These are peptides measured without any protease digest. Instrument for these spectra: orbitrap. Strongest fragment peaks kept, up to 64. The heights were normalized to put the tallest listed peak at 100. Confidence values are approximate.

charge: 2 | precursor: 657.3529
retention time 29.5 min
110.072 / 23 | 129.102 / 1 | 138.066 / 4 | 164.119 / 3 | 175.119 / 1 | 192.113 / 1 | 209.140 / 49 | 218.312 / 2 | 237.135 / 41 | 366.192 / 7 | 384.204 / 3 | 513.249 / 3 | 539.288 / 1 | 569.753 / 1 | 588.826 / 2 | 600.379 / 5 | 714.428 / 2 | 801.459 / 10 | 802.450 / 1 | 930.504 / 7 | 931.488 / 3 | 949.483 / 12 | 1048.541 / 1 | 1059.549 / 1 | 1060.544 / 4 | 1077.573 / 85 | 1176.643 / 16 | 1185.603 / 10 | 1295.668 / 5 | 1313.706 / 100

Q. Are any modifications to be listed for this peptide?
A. No, nothing to report.

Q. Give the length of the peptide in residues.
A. 11 residues in total.

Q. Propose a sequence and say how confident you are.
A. HVFESNPSIRK 99%

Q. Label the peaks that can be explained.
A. y5+ at 600.379; y6+ at 714.428; y7+ at 801.459; y8+ at 930.504; y9+ at 1077.573; y9++ at 539.288; y10+ at 1176.643; y10++ at 588.826; b2+ at 237.135; b3+ at 384.204; b4+ at 513.249; y1-H2O+ at 129.102; y9-H2O+ at 1059.549; y9-NH3+ at 1060.544; b3-H2O+ at 366.192; a2+ at 209.140; prec+ at 1313.706; H immonium at 110.072

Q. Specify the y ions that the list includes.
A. y5, y6, y7, y8, y9 and y10.